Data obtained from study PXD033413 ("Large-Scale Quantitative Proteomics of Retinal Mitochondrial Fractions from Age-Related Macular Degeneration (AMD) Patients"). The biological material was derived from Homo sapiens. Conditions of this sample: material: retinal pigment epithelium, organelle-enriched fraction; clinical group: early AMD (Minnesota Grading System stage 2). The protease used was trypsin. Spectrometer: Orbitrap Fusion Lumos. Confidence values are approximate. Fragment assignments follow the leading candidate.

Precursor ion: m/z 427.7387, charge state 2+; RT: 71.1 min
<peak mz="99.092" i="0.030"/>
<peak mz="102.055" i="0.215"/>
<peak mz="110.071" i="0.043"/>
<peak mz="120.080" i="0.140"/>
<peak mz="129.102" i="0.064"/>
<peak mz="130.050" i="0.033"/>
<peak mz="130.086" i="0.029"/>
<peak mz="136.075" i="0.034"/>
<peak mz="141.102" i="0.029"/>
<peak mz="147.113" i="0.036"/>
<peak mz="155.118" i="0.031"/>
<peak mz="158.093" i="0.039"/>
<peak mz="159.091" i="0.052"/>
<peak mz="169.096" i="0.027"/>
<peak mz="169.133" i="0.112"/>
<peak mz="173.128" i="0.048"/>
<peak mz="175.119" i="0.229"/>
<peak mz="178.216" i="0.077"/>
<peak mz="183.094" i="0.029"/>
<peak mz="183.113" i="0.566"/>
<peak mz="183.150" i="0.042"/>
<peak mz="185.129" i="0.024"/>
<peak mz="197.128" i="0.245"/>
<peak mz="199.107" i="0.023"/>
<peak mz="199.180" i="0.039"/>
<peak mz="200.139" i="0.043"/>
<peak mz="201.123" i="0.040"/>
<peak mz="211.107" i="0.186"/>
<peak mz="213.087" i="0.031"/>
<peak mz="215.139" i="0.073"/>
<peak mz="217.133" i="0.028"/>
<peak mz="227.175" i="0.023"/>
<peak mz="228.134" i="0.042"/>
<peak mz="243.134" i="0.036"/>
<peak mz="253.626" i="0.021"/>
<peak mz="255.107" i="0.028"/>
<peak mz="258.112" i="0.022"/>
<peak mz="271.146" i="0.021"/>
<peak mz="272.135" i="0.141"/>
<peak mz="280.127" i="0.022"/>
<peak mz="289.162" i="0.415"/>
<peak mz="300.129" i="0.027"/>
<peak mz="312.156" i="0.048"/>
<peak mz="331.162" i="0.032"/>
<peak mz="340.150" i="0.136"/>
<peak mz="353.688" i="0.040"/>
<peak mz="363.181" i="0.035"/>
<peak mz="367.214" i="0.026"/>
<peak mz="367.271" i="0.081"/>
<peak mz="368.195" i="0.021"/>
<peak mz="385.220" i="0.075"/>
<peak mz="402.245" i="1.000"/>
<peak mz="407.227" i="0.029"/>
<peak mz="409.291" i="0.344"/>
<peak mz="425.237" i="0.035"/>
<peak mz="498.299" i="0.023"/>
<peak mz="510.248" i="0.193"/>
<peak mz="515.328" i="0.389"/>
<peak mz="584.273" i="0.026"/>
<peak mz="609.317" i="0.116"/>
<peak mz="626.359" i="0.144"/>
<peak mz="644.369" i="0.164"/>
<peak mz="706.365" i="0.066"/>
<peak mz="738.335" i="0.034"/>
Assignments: 175.119 [y1] | 289.162 [y3] | 402.245 [y4] | 515.328 [y5] | 644.369 [y6] | 211.107 [b2] | 340.150 [b3] | 158.093 [y1-NH3] | 272.135 [y3-NH3] | 385.220 [y4-NH3] | 498.299 [y5-NH3] | 626.359 [y6-H2O] | 183.113 [a2] | 312.156 [a3] | 199.180 [IL-CO internal] | 215.139 [EI-CO internal] | 227.175 [IL internal] | 228.134 [LGG internal] | 243.134 [EI internal] | 102.055 [imm(E)]
Putative IDs:
1. [Gln->pyro-Glu]-QVEILGGR	99%
PTMs: cyclisation to pyroglutamate on the N-terminus | Precursor mass error: -3.4 ppm | Bonds covered: 5 of 7 | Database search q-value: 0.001 | Source protein: Protein FAM186B (FAM186B, Q8IYM0) | Residues: 296-303